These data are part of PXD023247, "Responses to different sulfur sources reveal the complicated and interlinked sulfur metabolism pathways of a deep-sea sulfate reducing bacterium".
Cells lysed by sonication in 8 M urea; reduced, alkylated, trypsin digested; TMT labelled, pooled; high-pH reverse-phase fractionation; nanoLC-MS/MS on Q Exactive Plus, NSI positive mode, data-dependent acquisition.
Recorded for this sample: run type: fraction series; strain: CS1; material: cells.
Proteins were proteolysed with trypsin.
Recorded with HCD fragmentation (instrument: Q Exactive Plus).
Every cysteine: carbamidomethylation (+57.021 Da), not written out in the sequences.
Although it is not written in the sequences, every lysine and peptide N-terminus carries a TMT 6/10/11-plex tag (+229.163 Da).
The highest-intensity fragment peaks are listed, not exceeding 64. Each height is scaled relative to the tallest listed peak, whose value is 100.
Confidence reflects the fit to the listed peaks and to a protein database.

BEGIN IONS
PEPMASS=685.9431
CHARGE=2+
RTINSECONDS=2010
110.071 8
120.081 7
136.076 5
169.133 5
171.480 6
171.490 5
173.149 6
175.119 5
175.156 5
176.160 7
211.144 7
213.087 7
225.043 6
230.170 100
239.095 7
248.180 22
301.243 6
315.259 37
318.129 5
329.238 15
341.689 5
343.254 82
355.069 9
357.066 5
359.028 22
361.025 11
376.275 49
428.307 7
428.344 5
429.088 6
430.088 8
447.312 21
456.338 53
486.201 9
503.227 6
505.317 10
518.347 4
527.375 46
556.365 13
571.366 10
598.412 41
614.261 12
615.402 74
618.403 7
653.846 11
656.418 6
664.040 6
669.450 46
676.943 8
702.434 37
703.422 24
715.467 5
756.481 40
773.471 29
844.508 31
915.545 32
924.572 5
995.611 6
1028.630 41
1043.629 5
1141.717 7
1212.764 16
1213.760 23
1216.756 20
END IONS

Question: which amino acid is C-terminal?
Lysine (K).

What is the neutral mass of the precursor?
The expression (m/z − 1.00728) × 2 evaluates to 1369.872 Da.

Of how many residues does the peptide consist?
10 amino acid residues.

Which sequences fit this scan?
- ILAAASPAAK	very high

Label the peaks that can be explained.
| m/z | ion |
|---|---|
| 230.17 | tag ion |
| 315.26 | a(1) |
| 343.25 | b(1) |
| 376.28 | y(1) |
| 428.34 | a(2) |
| 447.31 | y(2) |
| 456.34 | b(2) |
| 518.35 | y(3) |
| 527.38 | b(3) |
| 598.41 | b(4) |
| 615.40 | y(4) |
| 669.45 | b(5) |
| 702.43 | y(5) |
| 756.48 | b(6) |
| 773.47 | y(6) |
| 844.51 | y(7) |
| 915.55 | y(8) |
| 924.57 | b(8) |
| 995.61 | b(9) |
| 1028.63 | y(9) |

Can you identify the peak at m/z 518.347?
The peak at m/z 518.347 is y(3): the last 3 residues (AAK), charge 1+.